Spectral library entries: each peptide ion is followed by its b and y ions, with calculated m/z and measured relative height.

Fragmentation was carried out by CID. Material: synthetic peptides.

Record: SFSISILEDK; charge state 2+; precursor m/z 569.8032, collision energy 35
904.50:100% [y8]  704.38:60% [y6]  235.11:30% [b2]  504.27:23% [y4]  817.47:17% [y7]  391.18:14% [y3]  617.35:14% [y5]  322.14:9% [b3]
435.22:8% [b4]  526.29:7% [y9++]  262.14:6% [y2]  635.34:6% [b6]  748.42:6% [b7]  452.75:4% [y8++]  522.26:4% [b5]  877.47:4% [b8]
992.49:4% [b9]  409.24:2% [y7++]

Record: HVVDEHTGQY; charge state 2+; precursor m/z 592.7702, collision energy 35
502.23:100% [b9++]  948.41:82% [y8]  237.13:49% [b2]  451.23:31% [b4]  717.33:28% [b6]  734.31:20% [y6]  1047.47:15% [y9]  849.34:13% [y7]
818.38:10% [b7]  468.21:9% [y4]  875.40:9% [b8]  409.69:7% [b7++]  438.20:6% [b8++]  336.20:5% [b3]  580.27:5% [b5]  605.27:5% [y5]
310.14:4% [y2]  359.17:3% [b6++]  367.16:2% [y3]  1003.46:1% [b9]

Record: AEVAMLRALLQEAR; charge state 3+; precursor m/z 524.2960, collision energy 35
685.90:100% [y12++]  636.37:54% [y11++]  600.85:23% [y10++]  616.34:19% [y5]  503.26:17% [y4]  201.09:15% [b2]  478.79:12% [y8++]  535.33:11% [y9++]
478.27:9% [b9++]  300.16:7% [b3]  502.23:5% [b5]  371.19:4% [b4]  375.20:4% [y3]  842.46:4% [b8]  955.54:4% [b9]  308.67:3% [y5++]
386.21:3% [b7++]  598.84:3% [b11++]  246.16:2% [y2]  421.73:2% [b8++]  615.32:2% [b6]  663.37:2% [b12++]  729.43:2% [y6]  750.42:2% [y13++]
800.46:2% [y7]  956.56:1% [y8]

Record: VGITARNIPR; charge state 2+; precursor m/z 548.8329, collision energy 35
825.49:100% [b8]  499.30:66% [y4]  272.17:63% [y2]  922.55:38% [b9]  712.41:35% [b7]  940.57:35% [y8]  175.12:34% [y1]  385.26:22% [y3]
598.37:21% [b6]  442.27:19% [b5]  470.79:16% [y8++]  363.72:12% [y6++]  414.25:12% [y7++]  461.78:12% [b9++]  827.48:9% [y7]  270.18:6% [b3]
371.23:6% [b4]  726.44:6% [y6]  328.20:4% [y5++]  655.40:4% [y5]  157.10:3% [b2]  413.25:3% [b8++]

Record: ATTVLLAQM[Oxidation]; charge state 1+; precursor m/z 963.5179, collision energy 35
798.47:100% [b8]  670.41:73% [b7]  599.38:51% [b6]  591.32:35% [y5]  478.23:32% [y4]  365.15:15% [y3]  486.29:11% [b5]  690.39:10% [y6]
791.43:10% [y7]  294.11:5% [y2]  373.21:2% [b4]  892.48:1% [y8]